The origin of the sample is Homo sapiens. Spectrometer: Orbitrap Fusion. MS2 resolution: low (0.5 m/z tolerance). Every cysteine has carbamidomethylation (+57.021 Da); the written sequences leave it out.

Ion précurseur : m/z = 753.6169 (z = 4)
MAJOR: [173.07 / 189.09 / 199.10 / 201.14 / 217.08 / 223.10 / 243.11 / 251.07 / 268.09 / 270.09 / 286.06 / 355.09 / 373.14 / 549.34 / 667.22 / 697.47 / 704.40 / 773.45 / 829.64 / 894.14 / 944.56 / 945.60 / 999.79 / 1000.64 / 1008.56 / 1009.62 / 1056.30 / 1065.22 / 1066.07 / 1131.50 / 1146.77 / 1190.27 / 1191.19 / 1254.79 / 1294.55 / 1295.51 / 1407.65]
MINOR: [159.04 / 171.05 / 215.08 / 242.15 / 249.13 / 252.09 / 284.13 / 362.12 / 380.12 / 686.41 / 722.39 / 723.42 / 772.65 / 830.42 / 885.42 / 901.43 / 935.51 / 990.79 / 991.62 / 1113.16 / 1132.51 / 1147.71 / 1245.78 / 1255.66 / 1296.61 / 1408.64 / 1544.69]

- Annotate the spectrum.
  y15(2+) at 944.56, y19(2+) at 1190.27, y17(2+) at 1065.22, a2 at 189.09, b2 at 217.08, y16(2+) at 1008.56, b2-H2O at 199.10, y10 at 1294.55, b3-H2O at 286.06, y18(2+) at 1146.77, y6 at 773.45, b4-H2O at 373.14, y9 at 1131.50, y20(2+) at 1254.79, y11 at 1407.65, y11(2+) or y17-H2O(3+) at 704.40, y4 at 549.34, b18(2+) or y17-H2O(2+) at 1056.30, y13(2+) at 829.64, y14(2+) at 894.14, y10+i at 1295.51, y20-H2O(2+) at 1245.78, y15-H2O(2+) at 935.51, y5 at 686.41, y11+i at 1408.64, y9+i at 1132.51, y12 at 1544.69, y7 at 901.43, y2 at 284.13

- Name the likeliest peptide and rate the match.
  * DTSSLESYLQTELHLYTEQSHK(+8)EEK(+8) (0.99)